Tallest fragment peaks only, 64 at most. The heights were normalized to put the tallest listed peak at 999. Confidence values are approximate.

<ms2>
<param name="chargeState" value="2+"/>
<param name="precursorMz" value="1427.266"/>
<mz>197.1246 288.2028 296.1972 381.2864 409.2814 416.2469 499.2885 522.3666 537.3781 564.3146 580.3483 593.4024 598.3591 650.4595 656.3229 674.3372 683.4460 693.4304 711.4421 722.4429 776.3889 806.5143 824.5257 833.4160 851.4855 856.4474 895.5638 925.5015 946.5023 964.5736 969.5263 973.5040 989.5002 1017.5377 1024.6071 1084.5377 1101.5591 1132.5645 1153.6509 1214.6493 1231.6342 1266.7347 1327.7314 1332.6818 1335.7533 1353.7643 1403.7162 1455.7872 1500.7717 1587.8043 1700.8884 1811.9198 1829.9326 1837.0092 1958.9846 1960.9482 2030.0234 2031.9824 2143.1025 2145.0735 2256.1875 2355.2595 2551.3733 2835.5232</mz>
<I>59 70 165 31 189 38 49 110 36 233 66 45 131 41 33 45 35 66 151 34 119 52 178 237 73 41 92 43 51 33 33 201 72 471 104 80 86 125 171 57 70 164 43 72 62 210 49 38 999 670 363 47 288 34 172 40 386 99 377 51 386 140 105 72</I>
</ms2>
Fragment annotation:
- 288.2028: y2
- 564.3146: y4
- 776.3889: y6
- 833.4160: y7
- 946.5023: y8
- 1017.5377: y9
- 1132.5645: y10
- 1231.6342: y11
- 1332.6818: y12
- 1403.7162: y13
- 1500.7717: y14
- 1587.8043: y15
- 1700.8884: y16
- 1829.9326: y17
- 1958.9846: y18
- 2030.0234: y19
- 2143.1025: y20
- 2256.1875: y21
- 2355.2595: y22
- 2551.3733: y24
- 499.2885: b5
- 598.3591: b6
- 711.4421: b7
- 824.5257: b8
- 895.5638: b9
- 1024.6071: b10
- 1153.6509: b11
- 1266.7347: b12
- 1353.7643: b13
- 1837.0092: b18
- 1811.9198: y17-H2O
- 580.3483: b6-H2O
- 693.4304: b7-H2O
- 806.5143: b8-H2O
- 1335.7533: b13-H2O
- 683.4460: a7
- 296.1972: int(PVV)
- 409.2814: int(PVVL)
- 522.3666: int(PVVLI)
- 593.4024: int(PVVLIA)
Sequence: SSKPVVLIAEELSPATVDALGPDFEIR
Probability: 99%
Formula: C128H209N31O42
Calculated mass: 2852.5171 Da
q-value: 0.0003
Neutral mass: 2852.517 Da

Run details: The biological source of the sample is Streptomyces rimosus subsp. rimosus. The sample: material: cells. Proteolysis: trypsin. Mass spectrometer: Q Exactive HF. Charge deconvolution was applied to those fragments whose charge was readable.